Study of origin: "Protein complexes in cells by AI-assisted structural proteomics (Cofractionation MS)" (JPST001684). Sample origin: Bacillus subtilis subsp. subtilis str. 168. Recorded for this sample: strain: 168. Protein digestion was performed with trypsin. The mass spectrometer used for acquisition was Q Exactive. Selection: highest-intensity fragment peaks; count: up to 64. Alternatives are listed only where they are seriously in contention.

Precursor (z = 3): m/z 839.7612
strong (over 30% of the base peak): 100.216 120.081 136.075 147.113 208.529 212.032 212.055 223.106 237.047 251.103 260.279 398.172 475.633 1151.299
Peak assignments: immonium F (120.081), immonium Y (136.075), y1+ (147.113), a2+ (223.106), b2+ (251.103), b3+ (398.172)
First choice: SYFLIGADREDIVQEGMIGLYK
Confidence in the match: 0.60
Runners-up: none of these [0.40]
Precursor neutral mass: 2516.262 Da